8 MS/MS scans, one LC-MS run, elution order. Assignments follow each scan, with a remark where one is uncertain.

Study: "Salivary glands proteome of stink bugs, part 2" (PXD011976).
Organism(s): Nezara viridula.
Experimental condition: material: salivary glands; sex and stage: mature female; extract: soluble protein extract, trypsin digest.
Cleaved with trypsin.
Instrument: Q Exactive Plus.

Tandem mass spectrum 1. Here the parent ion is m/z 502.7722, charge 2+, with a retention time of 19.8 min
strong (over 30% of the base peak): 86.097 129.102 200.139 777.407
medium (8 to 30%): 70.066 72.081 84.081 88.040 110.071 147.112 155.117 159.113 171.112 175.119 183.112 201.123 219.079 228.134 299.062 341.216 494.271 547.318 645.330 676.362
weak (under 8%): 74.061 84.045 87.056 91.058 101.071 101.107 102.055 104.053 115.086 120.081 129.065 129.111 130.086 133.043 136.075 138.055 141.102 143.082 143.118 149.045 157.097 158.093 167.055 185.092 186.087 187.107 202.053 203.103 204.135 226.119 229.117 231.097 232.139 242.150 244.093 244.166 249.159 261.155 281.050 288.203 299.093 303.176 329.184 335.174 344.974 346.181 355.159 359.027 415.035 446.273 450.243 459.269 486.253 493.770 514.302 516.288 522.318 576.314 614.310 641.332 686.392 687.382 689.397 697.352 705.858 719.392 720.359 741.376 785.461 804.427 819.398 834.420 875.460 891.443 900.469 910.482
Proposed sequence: NITETALSR, 0.65
Peak labels: [(175.119, "y1"), (446.273, "y4"), (547.318, "y5"), (676.362, "y6"), (777.407, "y7"), (228.134, "b2"), (329.184, "b3"), (158.093, "y1-17"), (87.056, "a1"), (200.139, "a2"), (493.770, "prec-18(2+)"), (183.112, "internal-LS-18"), (201.123, "internal-LS"), (203.103, "internal-TE-28"), (231.097, "internal-TE"), (74.061, "T immonium"), (84.045, "E-18 immonium"), (86.097, "L/I immonium"), (102.055, "E immonium")]

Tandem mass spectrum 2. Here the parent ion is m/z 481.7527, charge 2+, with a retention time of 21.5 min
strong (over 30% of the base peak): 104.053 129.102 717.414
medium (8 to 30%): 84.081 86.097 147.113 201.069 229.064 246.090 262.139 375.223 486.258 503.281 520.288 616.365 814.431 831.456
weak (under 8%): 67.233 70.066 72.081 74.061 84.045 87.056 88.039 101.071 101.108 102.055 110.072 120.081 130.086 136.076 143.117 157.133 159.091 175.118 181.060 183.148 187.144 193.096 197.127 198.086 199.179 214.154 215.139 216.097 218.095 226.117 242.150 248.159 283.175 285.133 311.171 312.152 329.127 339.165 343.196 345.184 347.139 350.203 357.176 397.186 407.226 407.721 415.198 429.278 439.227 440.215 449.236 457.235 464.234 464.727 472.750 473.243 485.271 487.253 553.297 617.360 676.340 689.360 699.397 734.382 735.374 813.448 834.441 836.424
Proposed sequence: none found

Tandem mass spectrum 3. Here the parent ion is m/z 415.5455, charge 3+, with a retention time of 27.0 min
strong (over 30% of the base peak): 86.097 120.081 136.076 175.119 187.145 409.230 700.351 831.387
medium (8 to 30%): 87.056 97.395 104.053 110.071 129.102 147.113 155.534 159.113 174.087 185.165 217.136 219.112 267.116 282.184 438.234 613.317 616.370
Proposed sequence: NSVIMSGFPHR, 0.90
Peak labels: [(175.119, "y1"), (409.230, "y3"), (613.317, "y5"), (700.351, "y6"), (831.387, "y7"), (87.056, "a1"), (174.087, "a2"), (86.097, "L/I immonium"), (104.053, "M immonium"), (110.071, "H immonium"), (120.081, "F immonium")]

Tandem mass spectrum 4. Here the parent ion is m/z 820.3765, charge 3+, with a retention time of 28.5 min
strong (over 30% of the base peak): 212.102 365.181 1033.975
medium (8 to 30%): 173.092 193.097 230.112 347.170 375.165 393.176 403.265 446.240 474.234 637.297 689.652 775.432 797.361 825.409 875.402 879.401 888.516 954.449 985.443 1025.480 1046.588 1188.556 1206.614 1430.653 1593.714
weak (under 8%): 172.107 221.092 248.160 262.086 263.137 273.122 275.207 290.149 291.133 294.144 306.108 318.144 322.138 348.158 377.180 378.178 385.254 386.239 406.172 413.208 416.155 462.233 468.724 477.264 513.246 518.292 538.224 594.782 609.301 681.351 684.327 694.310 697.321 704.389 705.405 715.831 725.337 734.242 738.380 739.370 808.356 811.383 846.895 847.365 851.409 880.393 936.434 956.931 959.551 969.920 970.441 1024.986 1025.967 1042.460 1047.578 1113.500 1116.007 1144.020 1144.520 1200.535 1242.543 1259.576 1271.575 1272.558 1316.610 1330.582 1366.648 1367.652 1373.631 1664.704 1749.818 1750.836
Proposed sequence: no reliable match

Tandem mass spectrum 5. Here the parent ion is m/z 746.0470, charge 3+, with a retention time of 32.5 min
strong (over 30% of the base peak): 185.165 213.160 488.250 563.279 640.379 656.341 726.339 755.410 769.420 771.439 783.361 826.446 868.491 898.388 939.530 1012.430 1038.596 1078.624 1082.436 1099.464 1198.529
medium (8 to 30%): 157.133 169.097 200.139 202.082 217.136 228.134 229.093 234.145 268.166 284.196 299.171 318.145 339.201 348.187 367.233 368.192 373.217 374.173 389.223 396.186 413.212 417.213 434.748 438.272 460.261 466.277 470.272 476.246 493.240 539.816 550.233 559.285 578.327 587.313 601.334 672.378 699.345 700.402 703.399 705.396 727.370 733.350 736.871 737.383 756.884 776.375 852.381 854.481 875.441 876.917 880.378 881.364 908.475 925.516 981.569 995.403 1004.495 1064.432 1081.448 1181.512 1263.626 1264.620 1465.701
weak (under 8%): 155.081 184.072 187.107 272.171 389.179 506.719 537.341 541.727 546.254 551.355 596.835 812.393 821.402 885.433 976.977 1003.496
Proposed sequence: no reliable match

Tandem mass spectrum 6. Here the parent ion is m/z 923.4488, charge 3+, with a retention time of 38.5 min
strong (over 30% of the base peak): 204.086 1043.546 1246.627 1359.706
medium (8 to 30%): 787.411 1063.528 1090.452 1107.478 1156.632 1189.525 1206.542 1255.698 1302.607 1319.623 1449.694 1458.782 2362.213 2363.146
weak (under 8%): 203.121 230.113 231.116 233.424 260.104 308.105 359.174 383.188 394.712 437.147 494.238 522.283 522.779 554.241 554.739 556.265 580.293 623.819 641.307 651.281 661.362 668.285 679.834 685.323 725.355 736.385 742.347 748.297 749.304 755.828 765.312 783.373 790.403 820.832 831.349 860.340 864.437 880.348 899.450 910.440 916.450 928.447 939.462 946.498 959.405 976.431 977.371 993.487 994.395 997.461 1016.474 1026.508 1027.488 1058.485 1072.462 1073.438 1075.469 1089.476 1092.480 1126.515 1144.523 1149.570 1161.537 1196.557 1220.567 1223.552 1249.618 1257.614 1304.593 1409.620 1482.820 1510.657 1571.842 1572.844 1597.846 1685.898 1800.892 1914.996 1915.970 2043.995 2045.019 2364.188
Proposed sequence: no confident match

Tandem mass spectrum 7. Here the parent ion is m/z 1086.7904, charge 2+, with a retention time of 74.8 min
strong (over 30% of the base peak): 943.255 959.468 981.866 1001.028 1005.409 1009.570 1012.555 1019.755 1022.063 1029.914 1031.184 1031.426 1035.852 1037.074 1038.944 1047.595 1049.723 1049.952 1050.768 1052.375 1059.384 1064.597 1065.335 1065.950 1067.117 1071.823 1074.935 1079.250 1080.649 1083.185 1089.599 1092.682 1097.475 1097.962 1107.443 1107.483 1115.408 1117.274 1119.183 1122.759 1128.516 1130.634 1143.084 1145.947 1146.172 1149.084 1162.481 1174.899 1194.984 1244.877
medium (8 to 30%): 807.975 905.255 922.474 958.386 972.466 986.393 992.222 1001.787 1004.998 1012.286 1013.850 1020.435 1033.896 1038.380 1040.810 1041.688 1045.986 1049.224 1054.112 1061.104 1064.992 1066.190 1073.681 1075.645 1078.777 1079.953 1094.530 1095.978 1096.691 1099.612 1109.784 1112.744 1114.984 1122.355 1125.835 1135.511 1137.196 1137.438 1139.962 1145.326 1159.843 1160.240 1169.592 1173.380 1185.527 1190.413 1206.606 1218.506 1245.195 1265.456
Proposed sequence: unknown

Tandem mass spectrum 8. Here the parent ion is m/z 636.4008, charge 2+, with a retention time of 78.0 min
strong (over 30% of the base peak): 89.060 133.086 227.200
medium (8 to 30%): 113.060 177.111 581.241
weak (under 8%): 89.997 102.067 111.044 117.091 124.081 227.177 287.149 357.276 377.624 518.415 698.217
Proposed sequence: not identified